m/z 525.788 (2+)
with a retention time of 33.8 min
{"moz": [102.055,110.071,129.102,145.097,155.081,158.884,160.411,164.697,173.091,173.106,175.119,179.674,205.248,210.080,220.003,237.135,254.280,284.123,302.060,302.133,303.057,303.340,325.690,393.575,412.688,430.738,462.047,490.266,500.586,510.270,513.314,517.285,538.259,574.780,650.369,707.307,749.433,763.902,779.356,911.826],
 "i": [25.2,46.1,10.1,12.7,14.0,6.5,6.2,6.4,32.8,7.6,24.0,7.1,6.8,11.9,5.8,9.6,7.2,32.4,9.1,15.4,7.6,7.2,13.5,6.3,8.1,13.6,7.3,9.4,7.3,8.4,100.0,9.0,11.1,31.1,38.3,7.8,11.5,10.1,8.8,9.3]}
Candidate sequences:
#1 ATEVHPLQR (confidence 99%)
Formula: C45H75N15O14
Monoisotopic mass: 1049.5618 Da
Bond coverage: 6 of 8
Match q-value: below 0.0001
Precursor neutral mass: 1049.561 Da
Residues whose order the peaks leave open: P6-Q8
Explained peaks: imm. E at 102.055, imm. H at 110.071, a_2+ at 145.097, b_2-H2O+ at 155.081, b_2+ at 173.091, y_1+ at 175.119, int VH at 237.135, b_3-H2O+ at 284.123, b_3+ at 302.133, y_5++ at 325.690, y_7-H2O++ at 430.738, y_8++ at 490.266, y_4+ at 513.314, b_5+ at 538.259, y_5+ at 650.369, y_6+ at 749.433

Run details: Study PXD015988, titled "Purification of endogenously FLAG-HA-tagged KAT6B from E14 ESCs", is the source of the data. Sample origin: Mus musculus. Recorded for this sample: strain: E14 embryonic stem cells; material: nuclear extract; genotype: endogenous N-terminal FLAG-HA-tagged Kat6b; treatment: FLAG affinity purification, bait KAT6B; extract: anti-FLAG pull-down eluate, in-gel trypsin digest. Proteins were subjected to digestion with trypsin. The instrument was Orbitrap Fusion Lumos, and the fragmentation method was HCD.